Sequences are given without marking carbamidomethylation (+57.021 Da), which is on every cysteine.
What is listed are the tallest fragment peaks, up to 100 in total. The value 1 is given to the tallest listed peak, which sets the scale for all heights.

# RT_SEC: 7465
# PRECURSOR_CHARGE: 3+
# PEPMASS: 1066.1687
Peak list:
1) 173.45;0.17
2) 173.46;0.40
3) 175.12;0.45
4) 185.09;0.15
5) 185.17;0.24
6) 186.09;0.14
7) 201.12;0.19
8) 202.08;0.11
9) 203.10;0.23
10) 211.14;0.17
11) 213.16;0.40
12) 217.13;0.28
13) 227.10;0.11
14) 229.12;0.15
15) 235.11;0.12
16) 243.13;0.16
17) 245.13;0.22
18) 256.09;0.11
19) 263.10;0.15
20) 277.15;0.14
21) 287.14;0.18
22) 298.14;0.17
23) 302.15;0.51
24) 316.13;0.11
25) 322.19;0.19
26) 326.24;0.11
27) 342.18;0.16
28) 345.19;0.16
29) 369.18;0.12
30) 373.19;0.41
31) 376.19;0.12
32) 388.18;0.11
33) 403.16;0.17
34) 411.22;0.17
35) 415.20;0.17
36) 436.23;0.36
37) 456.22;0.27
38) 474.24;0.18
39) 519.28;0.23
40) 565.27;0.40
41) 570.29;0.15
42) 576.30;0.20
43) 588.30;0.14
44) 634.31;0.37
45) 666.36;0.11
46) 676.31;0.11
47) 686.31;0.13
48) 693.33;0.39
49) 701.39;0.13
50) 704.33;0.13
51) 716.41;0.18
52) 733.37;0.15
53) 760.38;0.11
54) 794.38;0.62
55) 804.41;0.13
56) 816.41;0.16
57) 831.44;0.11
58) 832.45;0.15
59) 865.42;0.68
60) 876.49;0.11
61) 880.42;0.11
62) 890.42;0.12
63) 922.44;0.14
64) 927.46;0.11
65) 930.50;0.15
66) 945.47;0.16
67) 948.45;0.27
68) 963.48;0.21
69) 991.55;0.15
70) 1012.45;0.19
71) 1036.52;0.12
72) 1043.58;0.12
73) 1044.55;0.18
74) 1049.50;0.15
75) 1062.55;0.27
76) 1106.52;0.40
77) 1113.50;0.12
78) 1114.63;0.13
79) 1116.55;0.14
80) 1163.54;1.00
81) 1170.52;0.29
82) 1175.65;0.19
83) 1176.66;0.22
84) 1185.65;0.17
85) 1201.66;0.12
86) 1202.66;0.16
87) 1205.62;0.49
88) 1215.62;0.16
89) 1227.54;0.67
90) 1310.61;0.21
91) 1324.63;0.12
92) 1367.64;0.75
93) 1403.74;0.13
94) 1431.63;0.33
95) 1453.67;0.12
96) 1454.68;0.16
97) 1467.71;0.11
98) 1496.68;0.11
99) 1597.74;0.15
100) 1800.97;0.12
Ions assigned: {"y1 +R": 175.12, "y2 +F": 322.19, "y3 +N": 436.23, "y4 +E": 565.27, "y5 +Q": 693.33, "y6 +T": 794.38, "y7 +A": 865.42, "y8 +M[Oxidation]": 1012.45, "y9 +T": 1113.50, "y10 +G": 1170.52, "y11 +G": 1227.54, "y13 +GF": 1431.63, "b2 +TT": 203.10, "b4 +GQ": 388.18, "b6 +SL": 588.30, "b7 +L": 701.39, "b8 +D": 816.41, "b9 +F": 963.48, "b10 +V": 1062.55, "y5-NH3": 676.31, "y8-CH4SO": 948.45, "y9-CH4SO": 1049.50, "y10-CH4SO": 1106.52, "y11-CH4SO": 1163.54, "y12-CH4SO": 1310.61, "y13-CH4SO": 1367.64, "y14-CH4SO": 1496.68, "y15-CH4SO": 1597.74, "b2-H2O": 185.09, "b6-H2O": 570.29, "b9-H2O": 945.47, "int TGQ": 287.14, "int PFG": 302.15, "int PFGA": 373.19, "int LDF": 376.19, "int PFGAT": 474.24}
Proposed sequence: TTGQSLLDFVPFGATTEGFGGTM[Oxidation]ATQENFR
Reliability: 99%
Other contenders: none
Mods: oxidation on M23; Molecular formula: C140H210N36O48S; Monoisotopic mass: 3195.4819 Da; Error: +0.7 ppm; Source protein: Lysine 5,6-aminomutase alpha subunit (FN1863, Q8RHX7); Residues: 185-214; Residues whose order the peaks leave open: G3-Q4, S5-L6, P11-E17, G18-F19

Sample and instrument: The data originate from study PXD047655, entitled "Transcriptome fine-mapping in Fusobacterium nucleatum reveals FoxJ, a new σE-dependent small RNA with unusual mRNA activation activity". The sample was obtained from Fusobacterium nucleatum subsp. nucleatum ATCC 23726. The sample: strain: ATCC 23726; material: cells; genome: NZ_CP028109.1. The protein sample was treated with trypsin for digestion. Fragment spectra were generated by HCD and measured on Orbitrap Fusion.